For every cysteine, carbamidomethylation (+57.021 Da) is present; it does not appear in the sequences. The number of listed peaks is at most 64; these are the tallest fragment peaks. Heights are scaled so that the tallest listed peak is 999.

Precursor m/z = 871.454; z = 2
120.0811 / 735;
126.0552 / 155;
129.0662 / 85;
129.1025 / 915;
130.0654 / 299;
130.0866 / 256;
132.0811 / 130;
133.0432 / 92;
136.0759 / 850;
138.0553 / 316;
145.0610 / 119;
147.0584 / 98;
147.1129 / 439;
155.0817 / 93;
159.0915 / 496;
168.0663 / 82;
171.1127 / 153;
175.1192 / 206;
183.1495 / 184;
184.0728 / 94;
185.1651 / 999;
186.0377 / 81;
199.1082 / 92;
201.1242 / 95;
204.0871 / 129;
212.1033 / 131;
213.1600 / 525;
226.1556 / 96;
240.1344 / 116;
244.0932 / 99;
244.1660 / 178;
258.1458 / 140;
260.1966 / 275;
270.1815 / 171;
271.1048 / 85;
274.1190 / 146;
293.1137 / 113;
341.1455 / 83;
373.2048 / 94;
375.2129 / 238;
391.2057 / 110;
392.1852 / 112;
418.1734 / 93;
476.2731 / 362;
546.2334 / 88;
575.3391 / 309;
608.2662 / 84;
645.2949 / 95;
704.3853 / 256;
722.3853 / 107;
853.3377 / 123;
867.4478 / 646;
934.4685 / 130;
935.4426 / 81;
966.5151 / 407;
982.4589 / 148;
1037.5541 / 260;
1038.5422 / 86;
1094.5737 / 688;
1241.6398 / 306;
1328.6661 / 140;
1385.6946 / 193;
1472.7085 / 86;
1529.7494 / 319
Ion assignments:
Imm-F	120.08
internal GA	129.07
y1-H2O	129.10
y1-NH3	130.09
Imm-Y	136.08
internal GS	145.06
y1	147.11
internal LG	171.11
a2	185.17
internal VT	201.12
b2	213.16
internal LGS-H2O	240.13
internal LGS	258.15
y2	260.20
b3	270.18
internal YE	293.11
internal VYE	392.19
y4	476.27
y5	575.34
y6	704.39
y7	867.45
y8	966.52
y9	1037.55
y10	1094.57
y11	1241.64
y12	1328.67
y13	1385.69
y15	1529.75
Best match: VLGSGSFGAVYEVTDLK (prob. 99%)
Modifications: none; Molecular formula: C79H124N18O26; Calculated monoisotopic mass: 1740.8934 Da; Share of listed intensity explained: 67%; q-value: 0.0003; Protein: Protein kinase domain-containing protein (M513_07635, A0A085N8F3); Protein positions: 23-39; Stretches of unproven order: V1-L2, T14-D15

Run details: Source organism: Trichuris suis. Peptides were generated by digestion with trypsin. Spectra were acquired on Q Exactive.